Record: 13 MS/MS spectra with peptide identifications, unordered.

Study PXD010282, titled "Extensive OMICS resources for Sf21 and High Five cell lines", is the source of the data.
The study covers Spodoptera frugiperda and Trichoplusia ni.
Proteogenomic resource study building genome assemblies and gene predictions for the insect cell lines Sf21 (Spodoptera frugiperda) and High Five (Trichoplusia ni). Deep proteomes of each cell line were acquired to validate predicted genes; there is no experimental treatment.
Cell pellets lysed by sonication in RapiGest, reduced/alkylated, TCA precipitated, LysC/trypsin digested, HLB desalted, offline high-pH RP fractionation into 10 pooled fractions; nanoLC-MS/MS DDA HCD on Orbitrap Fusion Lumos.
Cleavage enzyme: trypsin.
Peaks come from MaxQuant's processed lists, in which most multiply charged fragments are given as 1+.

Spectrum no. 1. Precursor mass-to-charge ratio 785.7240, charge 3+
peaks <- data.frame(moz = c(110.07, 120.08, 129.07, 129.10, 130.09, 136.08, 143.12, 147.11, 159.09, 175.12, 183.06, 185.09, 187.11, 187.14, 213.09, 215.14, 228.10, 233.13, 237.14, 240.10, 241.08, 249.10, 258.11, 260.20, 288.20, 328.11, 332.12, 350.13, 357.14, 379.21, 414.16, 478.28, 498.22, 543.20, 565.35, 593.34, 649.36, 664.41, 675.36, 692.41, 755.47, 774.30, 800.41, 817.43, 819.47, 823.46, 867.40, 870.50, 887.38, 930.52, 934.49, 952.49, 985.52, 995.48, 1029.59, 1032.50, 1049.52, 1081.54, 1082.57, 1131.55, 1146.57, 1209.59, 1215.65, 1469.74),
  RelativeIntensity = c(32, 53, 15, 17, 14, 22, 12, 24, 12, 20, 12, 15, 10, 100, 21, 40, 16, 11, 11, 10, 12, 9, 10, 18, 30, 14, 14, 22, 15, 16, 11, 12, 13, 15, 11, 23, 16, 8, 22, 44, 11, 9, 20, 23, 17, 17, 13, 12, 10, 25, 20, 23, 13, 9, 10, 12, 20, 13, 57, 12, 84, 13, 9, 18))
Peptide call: TLLQHVMEEQPDDGIM(ox)EILK
Conf.: 99%
Error: +0.2 ppm
Interpreted peaks: 187.14 is y3++, 1146.57 is y10+, 1082.57 is y10-CH4SO+, 692.41 is b6+, 215.14 is b2+, 110.07 is immonium H, 147.11 is y1+, 952.49 is b8+, 593.34 is b5+, 213.09 is int PD, 1049.52 is y9+, 934.49 is y8+, 260.20 is y2+, 819.47 is y7+, 129.10 is y1-H2O+, 649.36 is y5+, 379.21 is int LQH, 185.09 is int PD-CO, 328.11 is int PDD, 130.09 is y1-NH3+, 1081.54 is b9+, 985.52 is y9-CH4SO+, 498.22 is int PDDGI, 1209.59 is b10+, 870.50 is y8-CH4SO+, 478.28 is int LQHV, 1032.50 is y9-NH3+, 237.14 is int HV, 565.35 is a5+, 755.47 is y7-CH4SO+, 240.10 is int EQ-H2O, 258.11 is int EQ, 664.41 is a6+

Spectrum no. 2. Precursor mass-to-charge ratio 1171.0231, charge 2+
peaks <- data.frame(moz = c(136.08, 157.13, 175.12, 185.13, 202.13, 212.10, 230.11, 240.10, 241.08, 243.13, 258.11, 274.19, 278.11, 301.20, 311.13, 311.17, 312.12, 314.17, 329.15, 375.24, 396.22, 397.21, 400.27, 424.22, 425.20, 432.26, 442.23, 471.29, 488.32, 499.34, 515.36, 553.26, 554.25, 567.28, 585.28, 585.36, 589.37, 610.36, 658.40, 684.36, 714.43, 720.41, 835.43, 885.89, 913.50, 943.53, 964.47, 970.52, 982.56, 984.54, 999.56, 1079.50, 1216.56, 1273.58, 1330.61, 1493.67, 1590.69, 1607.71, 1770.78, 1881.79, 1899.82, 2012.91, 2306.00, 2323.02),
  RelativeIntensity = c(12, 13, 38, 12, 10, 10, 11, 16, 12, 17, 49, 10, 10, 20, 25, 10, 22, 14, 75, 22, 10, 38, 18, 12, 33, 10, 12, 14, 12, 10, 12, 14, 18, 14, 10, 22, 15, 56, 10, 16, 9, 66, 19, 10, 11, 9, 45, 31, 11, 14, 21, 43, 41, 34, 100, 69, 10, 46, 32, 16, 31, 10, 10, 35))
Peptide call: QEAIEYNYGGHDEDMTLTVR
Conf.: 99%
Error: -0.5 ppm
Interpreted peaks: 1330.61 is y12+, 329.15 is b3+, 1493.67 is y13+, 720.41 is y6+, 258.11 is b2+, 1607.71 is y14+, 964.47 is y8+, 1079.50 is y9+, 1216.56 is y10+, 175.12 is y1+, 1273.58 is y11+, 425.20 is b4-NH3+, 1770.78 is y15+, 1899.82 is y16+, 311.13 is b3-H2O+, 312.12 is b3-NH3+, 375.24 is y3+, 835.43 is y7+, 554.25 is b5-NH3+, 243.13 is int IE, 1881.79 is y16-H2O+, 240.10 is b2-H2O+, 589.37 is y5+, 553.26 is b5-H2O+, 314.17 is int EAI, 471.29 is y4-NH3+, 157.13 is int AI-CO, 136.08 is immonium Y, 442.23 is b4+, 241.08 is b2-NH3+, 488.32 is y4+, 424.22 is b4-H2O+, 185.13 is int AI, 230.11 is a2+, 1590.69 is y14-NH3+, 885.89 is y15++, 278.11 is int YN, 2012.91 is y17+, 274.19 is y2+

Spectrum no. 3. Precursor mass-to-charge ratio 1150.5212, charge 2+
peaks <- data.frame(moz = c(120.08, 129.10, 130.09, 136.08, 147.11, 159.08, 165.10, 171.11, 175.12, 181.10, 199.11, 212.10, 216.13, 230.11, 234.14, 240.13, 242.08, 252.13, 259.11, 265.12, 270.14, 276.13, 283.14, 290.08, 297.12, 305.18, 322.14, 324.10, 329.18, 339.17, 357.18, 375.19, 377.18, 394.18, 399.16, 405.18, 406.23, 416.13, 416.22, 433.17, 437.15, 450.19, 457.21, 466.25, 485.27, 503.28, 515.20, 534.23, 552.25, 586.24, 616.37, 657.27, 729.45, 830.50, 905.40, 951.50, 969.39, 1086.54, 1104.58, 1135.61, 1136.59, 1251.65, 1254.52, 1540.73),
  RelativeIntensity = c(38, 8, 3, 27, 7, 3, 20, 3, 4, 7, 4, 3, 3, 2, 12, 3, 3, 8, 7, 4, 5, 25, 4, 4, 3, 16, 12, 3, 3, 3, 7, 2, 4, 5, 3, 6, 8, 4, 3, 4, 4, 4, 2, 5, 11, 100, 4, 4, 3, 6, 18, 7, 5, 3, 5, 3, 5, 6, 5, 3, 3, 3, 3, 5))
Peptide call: FQTGYYC(cam)EFC(cam)NTLLPTASK
Conf.: 99%
Error: -0.5 ppm
Interpreted peaks: 503.28 is y5+, 120.08 is immonium F, 136.08 is immonium Y, 276.13 is b2+, 616.37 is y6+, 305.18 is y3+, 322.14 is int TGY, 234.14 is y2+, 485.27 is y5-H2O+, 129.10 is y1-H2O+, 406.23 is y4+, 252.13 is int PTA-H2O, 357.18 is int PTAS, 259.11 is b2-NH3+, 181.10 is int PT-H2O, 147.11 is y1+, 1104.58 is y10+, 270.14 is int PTA, 729.45 is y7+, 1540.73 is y13+, 199.11 is int PT, 377.18 is b3+, 290.08 is int C(cam)E, 437.15 is int C(cam)EF, 212.10 is int QT-H2O, 130.09 is y1-NH3+, 830.50 is y8+, 216.13 is y2-H2O+, 324.10 is int YC(cam), 1251.65 is y11+, 329.18 is int NTL, 159.08 is int TG, 171.11 is int PT-CO, 230.11 is int QT

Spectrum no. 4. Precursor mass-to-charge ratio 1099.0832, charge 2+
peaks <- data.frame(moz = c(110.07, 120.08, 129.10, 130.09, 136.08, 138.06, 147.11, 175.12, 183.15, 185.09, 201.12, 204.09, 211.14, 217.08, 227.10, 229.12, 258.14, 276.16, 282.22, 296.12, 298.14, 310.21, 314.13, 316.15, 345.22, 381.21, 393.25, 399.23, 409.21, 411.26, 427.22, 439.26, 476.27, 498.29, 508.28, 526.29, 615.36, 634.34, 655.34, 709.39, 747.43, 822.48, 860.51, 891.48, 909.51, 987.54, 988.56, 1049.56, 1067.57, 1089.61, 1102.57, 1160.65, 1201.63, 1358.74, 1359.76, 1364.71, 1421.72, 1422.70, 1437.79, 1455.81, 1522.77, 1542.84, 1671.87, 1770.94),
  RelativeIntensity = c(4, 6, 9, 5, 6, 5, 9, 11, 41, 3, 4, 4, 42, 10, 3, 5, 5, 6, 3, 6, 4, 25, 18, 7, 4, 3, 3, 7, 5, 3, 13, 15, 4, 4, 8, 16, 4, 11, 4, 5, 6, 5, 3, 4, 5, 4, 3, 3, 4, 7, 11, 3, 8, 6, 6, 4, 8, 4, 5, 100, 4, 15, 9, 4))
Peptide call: SEPIVESPPTATQLLSASIEK
Conf.: 99%
Error: -0.3 ppm
Interpreted peaks: 1455.81 is y14+, 211.14 is int PI, 183.15 is int PI-CO, 310.21 is int PIV, 314.13 is b3+, 526.29 is b5+, 439.26 is int EPIV, 1542.84 is y15+, 427.22 is b4+, 634.34 is y6+, 217.08 is b2+, 1671.87 is y16+, 129.10 is y1-H2O+, 147.11 is y1+, 508.28 is b5-H2O+, 399.23 is a4+, 316.15 is int VES, 1089.61 is y10+, 296.12 is b3-H2O+, 276.16 is y2+, 1358.74 is y13+, 747.43 is y7+, 258.14 is y2-H2O+, 409.21 is b4-H2O+, 229.12 is int VE, 130.09 is y1-NH3+, 1437.79 is y14-H2O+, 498.29 is a5+, 476.27 is y4+, 201.12 is int LS, 298.14 is int VES-H2O, 1770.94 is y17+, 655.34 is b6+, 860.51 is y8+, 227.10 is int EP, 185.09 is int SP, 988.56 is y9+, 1160.65 is y11+

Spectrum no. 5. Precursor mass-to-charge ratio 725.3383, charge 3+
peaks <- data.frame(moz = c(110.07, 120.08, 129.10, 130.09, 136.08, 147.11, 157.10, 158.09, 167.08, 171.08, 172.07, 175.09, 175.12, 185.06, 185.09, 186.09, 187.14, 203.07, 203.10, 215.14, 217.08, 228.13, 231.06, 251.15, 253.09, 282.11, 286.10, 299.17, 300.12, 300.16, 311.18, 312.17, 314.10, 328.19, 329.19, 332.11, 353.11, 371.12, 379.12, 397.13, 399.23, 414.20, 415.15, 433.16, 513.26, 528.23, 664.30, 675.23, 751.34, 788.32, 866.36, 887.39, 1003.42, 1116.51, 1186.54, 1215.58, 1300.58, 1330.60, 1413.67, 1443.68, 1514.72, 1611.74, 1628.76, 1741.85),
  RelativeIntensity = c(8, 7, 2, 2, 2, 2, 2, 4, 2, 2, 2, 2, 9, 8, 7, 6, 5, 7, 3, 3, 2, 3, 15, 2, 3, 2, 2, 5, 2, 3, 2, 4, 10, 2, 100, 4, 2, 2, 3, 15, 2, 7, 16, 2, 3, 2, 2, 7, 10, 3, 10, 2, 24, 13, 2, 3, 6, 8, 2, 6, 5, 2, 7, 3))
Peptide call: DDTTINALDVLHDSGYDPGR
Conf.: 99%
Error: +0.3 ppm
Interpreted peaks: 329.19 is y3+, 1003.42 is y9+, 415.15 is b4-H2O+, 231.06 is b2+, 1116.51 is y10+, 314.10 is b3-H2O+, 866.36 is y8+, 751.34 is y7+, 175.12 is y1+, 1330.60 is y12+, 110.07 is immonium H, 203.07 is a2+, 1628.76 is y15+, 185.09 is int TT-H2O, 414.20 is int NALD, 1443.68 is y13+, 186.09 is int NA, 187.14 is int TI-CO, 299.17 is int INA, 1514.72 is y14+, 332.11 is b3+, 158.09 is y1-NH3+, 312.17 is y3-NH3+, 228.13 is int IN, 1215.58 is y11+, 1741.85 is y16+, 203.10 is int TT, 300.16 is int ALD, 253.09 is int HD, 215.14 is int TI, 136.08 is immonium Y, 664.30 is y6+, 251.15 is int LH, 399.23 is int ALDV, 528.23 is b5-H2O+, 1611.74 is y15-NH3+, 433.16 is b4+, 328.19 is int LDV, 311.18 is y3-H2O+, 217.08 is int DT

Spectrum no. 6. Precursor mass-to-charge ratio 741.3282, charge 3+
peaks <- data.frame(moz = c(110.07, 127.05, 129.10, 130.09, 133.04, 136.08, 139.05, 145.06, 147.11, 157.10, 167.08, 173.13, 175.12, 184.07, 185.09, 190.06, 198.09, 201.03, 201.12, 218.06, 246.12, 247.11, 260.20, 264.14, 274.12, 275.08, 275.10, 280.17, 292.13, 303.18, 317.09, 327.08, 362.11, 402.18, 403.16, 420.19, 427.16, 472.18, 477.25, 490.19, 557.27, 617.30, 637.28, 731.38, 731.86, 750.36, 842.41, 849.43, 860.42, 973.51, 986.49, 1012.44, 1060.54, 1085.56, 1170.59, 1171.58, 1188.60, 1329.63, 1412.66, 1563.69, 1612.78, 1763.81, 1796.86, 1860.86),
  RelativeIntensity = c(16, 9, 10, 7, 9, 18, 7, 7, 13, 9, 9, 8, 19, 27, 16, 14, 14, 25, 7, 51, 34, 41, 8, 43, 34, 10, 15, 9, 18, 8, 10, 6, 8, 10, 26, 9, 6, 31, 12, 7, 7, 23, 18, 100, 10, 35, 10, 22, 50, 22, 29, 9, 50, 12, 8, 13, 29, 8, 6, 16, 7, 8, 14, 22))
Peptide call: GC(cam)GSPSLSM(ox)EDVHVLC(cam)GC(cam)IK
Conf.: 99%
Error: -0.4 ppm
Interpreted peaks: 218.06 is b2+, 750.36 is y6+, 986.49 is y8+, 1860.86 is y16+, 849.43 is y7+, 637.28 is y5+, 110.07 is immonium H, 1563.69 is y13+, 190.06 is a2+, 1796.86 is y16-CH4SO+, 147.11 is y1+, 477.25 is y4+, 1085.56 is y9+, 275.08 is b3+, 129.10 is y1-H2O+, 133.04 is immonium C(cam), 1763.81 is y15+, 362.11 is b4+, 1329.63 is y11+, 260.20 is y2+, 130.09 is y1-NH3+, 1612.78 is y14-CH4SO+, 1412.66 is y12-CH4SO+

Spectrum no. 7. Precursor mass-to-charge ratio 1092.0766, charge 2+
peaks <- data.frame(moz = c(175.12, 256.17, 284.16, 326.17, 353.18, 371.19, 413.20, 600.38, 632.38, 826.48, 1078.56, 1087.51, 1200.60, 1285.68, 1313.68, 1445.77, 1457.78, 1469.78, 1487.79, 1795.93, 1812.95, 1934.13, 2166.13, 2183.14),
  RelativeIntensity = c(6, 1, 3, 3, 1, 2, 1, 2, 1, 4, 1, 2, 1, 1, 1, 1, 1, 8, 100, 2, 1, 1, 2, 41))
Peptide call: (ac)-GALSPLDPSSFSRPEQAIIR
Conf.: 90%
Error: +0.2 ppm
Interpreted peaks: 1487.79 is y13+, 2183.14 is precursor+, 1469.78 is y13-H2O+, 175.12 is y1+, 826.48 is y7+, 284.16 is b3+, 326.17 is int PLD, 371.19 is b4+, 600.38 is y5+, 1795.93 is y16-NH3+, 353.18 is b4-H2O+, 1812.95 is y16+, 256.17 is a3+, 413.20 is int SPLD

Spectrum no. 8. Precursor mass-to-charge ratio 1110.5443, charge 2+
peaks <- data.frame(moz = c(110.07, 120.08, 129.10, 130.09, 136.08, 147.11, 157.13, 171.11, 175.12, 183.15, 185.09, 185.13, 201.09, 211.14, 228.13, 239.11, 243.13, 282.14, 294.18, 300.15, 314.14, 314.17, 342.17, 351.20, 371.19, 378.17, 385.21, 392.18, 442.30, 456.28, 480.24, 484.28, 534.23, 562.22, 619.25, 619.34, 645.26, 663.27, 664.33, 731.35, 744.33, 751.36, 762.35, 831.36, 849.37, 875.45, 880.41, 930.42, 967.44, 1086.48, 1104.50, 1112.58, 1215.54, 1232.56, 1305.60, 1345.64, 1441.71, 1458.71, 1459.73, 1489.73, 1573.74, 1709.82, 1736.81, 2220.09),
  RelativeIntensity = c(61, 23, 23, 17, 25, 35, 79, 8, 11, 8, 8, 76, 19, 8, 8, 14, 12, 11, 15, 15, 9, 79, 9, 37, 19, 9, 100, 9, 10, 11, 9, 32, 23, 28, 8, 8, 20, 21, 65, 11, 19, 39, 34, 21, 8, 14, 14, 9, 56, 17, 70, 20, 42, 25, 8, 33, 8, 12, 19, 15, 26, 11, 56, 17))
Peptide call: AIEAVYDLLQHSESPSEGFK
Conf.: 99%
Error: -0.3 ppm
Interpreted peaks: 385.21 is b4+, 314.17 is b3+, 157.13 is a2+, 185.13 is b2+, 1104.50 is y10+, 664.33 is y6+, 110.07 is immonium H, 967.44 is y9+, 1736.81 is y15+, 1215.54 is y11-NH3+, 751.36 is y7+, 351.20 is y3+, 147.11 is y1+, 1345.64 is y12+, 484.28 is b5+, 1573.74 is y14+, 1232.56 is y11+, 136.08 is immonium Y, 120.08 is immonium F, 129.10 is y1-H2O+, 201.09 is int EA, 1459.73 is y13+ iso1, 2220.09 is precursor+, 130.09 is y1-NH3+, 1086.48 is y10-H2O+, 294.18 is y2+, 300.15 is int EAV, 880.41 is y8+, 875.45 is b8+, 1458.71 is y13+, 243.13 is int IE, 282.14 is int EAV-H2O, 456.28 is a5+, 314.14 is int ESP, 392.18 is int YDL, 480.24 is y4+, 378.17 is int VYD, 171.11 is int AV, 185.09 is int SP

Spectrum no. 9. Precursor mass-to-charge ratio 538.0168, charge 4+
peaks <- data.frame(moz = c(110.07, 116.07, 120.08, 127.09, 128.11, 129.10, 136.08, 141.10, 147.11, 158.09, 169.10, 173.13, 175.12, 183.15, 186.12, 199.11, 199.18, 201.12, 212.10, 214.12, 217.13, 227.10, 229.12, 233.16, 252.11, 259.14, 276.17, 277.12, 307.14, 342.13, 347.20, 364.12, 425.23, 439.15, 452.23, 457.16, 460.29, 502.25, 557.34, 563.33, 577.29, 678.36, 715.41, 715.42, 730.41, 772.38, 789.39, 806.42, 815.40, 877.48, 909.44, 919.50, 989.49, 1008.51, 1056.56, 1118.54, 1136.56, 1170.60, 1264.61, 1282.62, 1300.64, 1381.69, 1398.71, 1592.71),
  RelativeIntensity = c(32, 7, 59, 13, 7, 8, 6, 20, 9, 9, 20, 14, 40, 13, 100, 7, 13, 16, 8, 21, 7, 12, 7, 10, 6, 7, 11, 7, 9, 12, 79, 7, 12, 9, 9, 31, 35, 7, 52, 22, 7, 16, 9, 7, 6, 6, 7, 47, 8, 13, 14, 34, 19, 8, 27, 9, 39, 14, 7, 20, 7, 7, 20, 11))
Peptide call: FPNYLHHVQPEDDPLATR
Conf.: 99%
Error: -0.4 ppm
Interpreted peaks: 347.20 is y3+, 120.08 is immonium F, 557.34 is y5+, 175.12 is y1+, 1136.56 is b9+, 460.29 is y4+, 110.07 is immonium H, 457.16 is int PEDD, 909.44 is b7+, 342.13 is int PED, 276.17 is y2+, 1592.71 is b13+, 158.09 is y1-NH3+, 1008.51 is b8+, 259.14 is y2-NH3+, 217.13 is a2+, 502.25 is int HHVQ, 136.08 is immonium Y, 772.38 is b6+

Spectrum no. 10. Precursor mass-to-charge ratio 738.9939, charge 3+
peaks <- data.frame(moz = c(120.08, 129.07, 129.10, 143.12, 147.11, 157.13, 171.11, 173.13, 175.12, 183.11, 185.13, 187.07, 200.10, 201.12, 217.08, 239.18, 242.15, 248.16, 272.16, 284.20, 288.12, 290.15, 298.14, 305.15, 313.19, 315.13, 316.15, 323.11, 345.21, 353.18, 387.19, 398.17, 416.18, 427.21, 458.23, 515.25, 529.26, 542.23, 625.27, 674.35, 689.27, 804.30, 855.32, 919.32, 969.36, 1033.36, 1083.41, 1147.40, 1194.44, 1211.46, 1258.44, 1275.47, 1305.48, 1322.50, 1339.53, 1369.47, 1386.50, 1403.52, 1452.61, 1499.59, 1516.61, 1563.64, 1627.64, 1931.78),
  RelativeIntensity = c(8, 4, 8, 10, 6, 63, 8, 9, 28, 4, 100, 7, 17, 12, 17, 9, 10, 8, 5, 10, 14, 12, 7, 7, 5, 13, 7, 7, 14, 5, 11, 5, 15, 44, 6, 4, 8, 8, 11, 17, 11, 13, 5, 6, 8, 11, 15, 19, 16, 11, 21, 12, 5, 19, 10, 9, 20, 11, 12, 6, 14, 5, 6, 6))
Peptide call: IAVTDAQLQQNNDDM(ox)DHDR
Conf.: 99%
Error: -0.4 ppm
Interpreted peaks: 185.13 is b2+, 157.13 is a2+, 427.21 is y3+, 175.12 is y1+, 1258.44 is y10-NH3+, 1386.50 is y11-NH3+, 1147.40 is y9+, 200.10 is int AQ, 217.08 is int TD, 416.18 is int TDAQ, 1083.41 is y9-CH4SO+, 1516.61 is y12+, 288.12 is int TDA, 315.13 is int DAQ, 804.30 is y6+, 1452.61 is y12-CH4SO+, 290.15 is y2+, 1275.47 is y10+, 201.12 is int VT, 689.27 is y5+, 625.27 is y5-CH4SO+, 387.19 is int AVTD, 1403.52 is y11+, 1211.46 is y10-CH4SO+, 1033.36 is y8+, 143.12 is int AV-CO, 1339.53 is y11-CH4SO+, 284.20 is b3+, 242.15 is int QL, 173.13 is int VT-CO, 171.11 is int AV, 969.36 is y8-CH4SO+, 542.23 is y4+, 298.14 is int VTD-H2O, 187.07 is int DA, 316.15 is int VTD, 1931.78 is y16+, 1627.64 is y13-NH3+, 919.32 is y7+, 1499.59 is y12-NH3+, 855.32 is y7-CH4SO+, 313.19 is int AQL, 272.16 is int AVT, 183.11 is int VT-H2O

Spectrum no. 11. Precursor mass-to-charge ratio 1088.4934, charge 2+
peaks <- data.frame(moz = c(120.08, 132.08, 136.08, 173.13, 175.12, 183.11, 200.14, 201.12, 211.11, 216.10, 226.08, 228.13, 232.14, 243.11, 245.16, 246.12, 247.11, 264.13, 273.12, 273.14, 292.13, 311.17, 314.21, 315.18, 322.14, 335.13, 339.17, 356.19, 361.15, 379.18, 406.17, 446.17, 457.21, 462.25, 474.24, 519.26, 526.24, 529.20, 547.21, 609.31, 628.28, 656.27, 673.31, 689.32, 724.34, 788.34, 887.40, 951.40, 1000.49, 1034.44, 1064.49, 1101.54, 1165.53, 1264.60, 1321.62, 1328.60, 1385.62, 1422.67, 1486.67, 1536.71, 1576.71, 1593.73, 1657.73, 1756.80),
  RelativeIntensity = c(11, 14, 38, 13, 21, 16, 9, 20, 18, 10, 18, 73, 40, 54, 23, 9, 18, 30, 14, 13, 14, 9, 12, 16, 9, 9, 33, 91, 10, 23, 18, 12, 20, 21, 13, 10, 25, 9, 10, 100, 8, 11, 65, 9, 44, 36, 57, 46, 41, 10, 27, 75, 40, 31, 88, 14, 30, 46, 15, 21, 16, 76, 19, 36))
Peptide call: LNQYGNTGYTLYDFFM(ox)GR
Conf.: 99%
Error: -0.4 ppm
Interpreted peaks: 609.31 is y5-CH4SO+, 356.19 is b3+, 1321.62 is y11-CH4SO+, 1593.73 is y14-CH4SO+, 1101.54 is y9-CH4SO+, 228.13 is b2+, 673.31 is y5+, 887.40 is y7-CH4SO+, 951.40 is y7+, 1422.67 is y12-CH4SO+, 724.34 is y6-CH4SO+, 1000.49 is y8-CH4SO+, 1165.53 is y9+, 232.14 is y2+, 136.08 is immonium Y, 1756.80 is y15-CH4SO+, 788.34 is y6+, 339.17 is b3-NH3+, 1264.60 is y10-CH4SO+, 1385.62 is y11+, 1064.49 is y8+, 526.24 is y4+, 379.18 is y3+, 462.25 is y4-CH4SO+, 175.12 is y1+, 1536.71 is y13-CH4SO+, 1657.73 is y14+, 406.17 is int NQY, 211.11 is b2-NH3+, 315.18 is y3-CH4SO+, 1486.67 is y12+, 273.12 is int GNT, 1328.60 is y10+, 120.08 is immonium F, 519.26 is b4+, 335.13 is int YGN, 200.14 is a2+, 322.14 is int TGY

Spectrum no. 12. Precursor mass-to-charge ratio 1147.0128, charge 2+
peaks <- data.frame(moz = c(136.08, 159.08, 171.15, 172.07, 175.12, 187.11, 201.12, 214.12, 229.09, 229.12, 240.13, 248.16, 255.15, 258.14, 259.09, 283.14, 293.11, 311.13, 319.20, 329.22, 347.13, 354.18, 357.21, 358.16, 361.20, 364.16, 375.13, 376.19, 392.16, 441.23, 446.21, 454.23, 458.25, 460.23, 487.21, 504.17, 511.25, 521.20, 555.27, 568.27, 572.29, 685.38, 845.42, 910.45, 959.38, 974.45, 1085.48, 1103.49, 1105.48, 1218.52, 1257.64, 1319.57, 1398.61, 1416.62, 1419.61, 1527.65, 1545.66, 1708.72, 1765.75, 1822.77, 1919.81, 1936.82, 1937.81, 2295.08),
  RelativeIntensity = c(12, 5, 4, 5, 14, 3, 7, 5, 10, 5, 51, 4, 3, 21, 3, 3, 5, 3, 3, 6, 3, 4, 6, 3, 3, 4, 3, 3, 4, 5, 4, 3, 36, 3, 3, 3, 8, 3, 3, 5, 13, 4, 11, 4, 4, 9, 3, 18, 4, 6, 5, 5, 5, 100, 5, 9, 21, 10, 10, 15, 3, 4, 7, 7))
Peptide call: ASVVNGGYEPTDEEC(cam)LNPWR
Conf.: 99%
Error: -0.3 ppm
Interpreted peaks: 1416.62 is y11+, 240.13 is b3-H2O+, 458.25 is y3+, 258.14 is b3+, 1545.66 is y12+, 1103.49 is y8+, 1822.77 is y15+, 175.12 is y1+, 572.29 is y4+, 136.08 is immonium Y, 845.42 is y6+, 229.09 is int NGG, 1708.72 is y13+, 1765.75 is y14+, 974.45 is b10+, 1527.65 is y12-H2O+, 511.25 is b6-NH3+, 329.22 is a4+, 1218.52 is y9+, 357.21 is b4+, 568.27 is b7-NH3+, 1319.57 is b13+, 293.11 is int YE, 441.23 is y3-NH3+, 1398.61 is y11-H2O+, 172.07 is int NG, 159.08 is b2+, 214.12 is int VN, 1936.82 is y16+, 392.16 is int NGGY, 685.38 is y5+, 555.27 is y4-NH3+, 259.09 is int EE, 361.20 is y2+, 1085.48 is y8-H2O+, 454.23 is b5-NH3+, 187.11 is int SV

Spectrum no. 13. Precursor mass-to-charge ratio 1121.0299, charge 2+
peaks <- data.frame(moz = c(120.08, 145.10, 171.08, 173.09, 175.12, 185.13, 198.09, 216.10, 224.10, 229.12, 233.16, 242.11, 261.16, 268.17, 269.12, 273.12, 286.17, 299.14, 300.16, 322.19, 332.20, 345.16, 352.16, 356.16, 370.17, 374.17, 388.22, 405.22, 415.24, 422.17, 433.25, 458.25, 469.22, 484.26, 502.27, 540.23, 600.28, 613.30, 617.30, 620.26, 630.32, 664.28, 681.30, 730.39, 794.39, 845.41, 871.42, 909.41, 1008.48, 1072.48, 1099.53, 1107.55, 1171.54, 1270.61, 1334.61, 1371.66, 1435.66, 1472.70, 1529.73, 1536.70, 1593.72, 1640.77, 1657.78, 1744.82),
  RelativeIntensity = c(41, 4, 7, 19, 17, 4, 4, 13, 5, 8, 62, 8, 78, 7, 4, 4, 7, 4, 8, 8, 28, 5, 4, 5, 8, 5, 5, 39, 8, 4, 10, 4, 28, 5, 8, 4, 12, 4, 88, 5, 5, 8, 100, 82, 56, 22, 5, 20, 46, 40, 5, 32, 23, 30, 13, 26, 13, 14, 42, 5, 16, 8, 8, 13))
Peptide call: FLATSQGTTYVYDIPDM(ox)FR
Conf.: 99%
Error: -0.3 ppm
Interpreted peaks: 681.30 is y5+, 617.30 is y5-CH4SO+, 730.39 is y6-CH4SO+, 261.16 is b2+, 233.16 is a2+, 794.39 is y6+, 1008.48 is y8-CH4SO+, 1529.73 is y13-CH4SO+, 120.08 is immonium F, 1072.48 is y8+, 405.22 is y3-CH4SO+, 1107.55 is y9-CH4SO+, 1270.61 is y10-CH4SO+, 469.22 is y3+, 332.20 is b3+, 1371.66 is y11-CH4SO+, 1171.54 is y9+, 845.41 is y7-CH4SO+, 909.41 is y7+, 173.09 is int AT, 175.12 is y1+, 1593.72 is y13+, 1472.70 is y12-CH4SO+, 1334.61 is y10+, 1744.82 is y15-CH4SO+, 1435.66 is y11+, 216.10 is int SQ, 433.25 is b4+, 1657.78 is y14-CH4SO+, 322.19 is y2+, 1640.77 is b15-NH3+, 664.28 is y5-NH3+, 229.12 is int DI, 415.24 is b4-H2O+, 502.27 is b5-H2O+, 268.17 is int LAT-H2O, 286.17 is int LAT, 1536.70 is y12+, 374.17 is int TSQG, 630.32 is b6-H2O+, 185.13 is int LA, 273.12 is int SQG, 198.09 is int SQ-H2O, 145.10 is int AT-CO